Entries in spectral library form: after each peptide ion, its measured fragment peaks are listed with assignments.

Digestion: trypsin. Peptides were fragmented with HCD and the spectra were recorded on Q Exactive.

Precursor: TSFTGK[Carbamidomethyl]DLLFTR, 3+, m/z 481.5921
110.072 16
116.071 27
120.081 100 imm F
129.102 27
130.086 11
143.081 20
143.118 27
147.112 17
159.091 11
161.092 70 a2+
171.112 14
175.119 30 y1+
183.149 36
189.087 39 b2+
201.123 17
207.112 18 int(SF-CO)
211.144 16
215.139 17
221.128 20
226.119 17
235.108 21 int(SF)
243.133 14
244.128 13
276.166 18 y2+
423.235 64 y3+
425.566 19
475.276 11 y7++
503.788 27 y8++
532.780 28
536.318 35 y4+
554.310 57 y9++
589.322 18
627.844 55 y10++
649.405 20 y5+
671.360 24 y11++
679.415 12
701.369 15
718.426 18
764.427 45 y6+
1006.568 20 y8+
Assignment confidence: fairly high